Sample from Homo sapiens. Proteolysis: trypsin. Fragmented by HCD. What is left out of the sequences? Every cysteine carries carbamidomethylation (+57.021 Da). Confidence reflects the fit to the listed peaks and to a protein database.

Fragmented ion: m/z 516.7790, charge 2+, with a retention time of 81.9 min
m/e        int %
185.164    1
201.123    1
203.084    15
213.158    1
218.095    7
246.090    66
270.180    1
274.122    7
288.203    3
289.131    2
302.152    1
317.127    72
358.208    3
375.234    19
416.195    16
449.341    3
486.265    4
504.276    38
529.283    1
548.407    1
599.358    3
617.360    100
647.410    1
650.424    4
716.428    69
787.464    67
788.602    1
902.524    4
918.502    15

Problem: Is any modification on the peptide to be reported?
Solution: Yes, namely carbamylation on the N-terminus.

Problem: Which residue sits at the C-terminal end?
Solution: Arginine, R.

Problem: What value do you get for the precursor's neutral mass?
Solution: 1031.543 Da, where the mass equals 2 times (m/z − 1.00728).

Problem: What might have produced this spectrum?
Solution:
#1 (+43.01)-AMAVLESLR (very high)

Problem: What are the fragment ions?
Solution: 288.203 y2 +LR; 375.234 y3 +S; 504.276 y4 +E; 617.360 y5 +L; 716.428 y6 +V; 787.464 y7 +A; 918.502 y8 +M; 246.090 b2 +(+43.01)-AM; 317.127 b3 +A; 416.195 b4 +V; 529.283 b5 +L; 358.208 y3-17; 486.265 y4-18; 218.095 a2; 289.131 a3; 185.164 internal VL-28; 201.123 internal SL; 203.084 internal MA; 213.158 internal VL; 302.152 internal MAV

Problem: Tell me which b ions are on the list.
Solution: b2, b3, b4 and b5.

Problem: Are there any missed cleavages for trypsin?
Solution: It has none.

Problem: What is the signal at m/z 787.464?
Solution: m/z 787.464 is due to y7, that is, the last 7 residues (AVLESLR), charge 1+.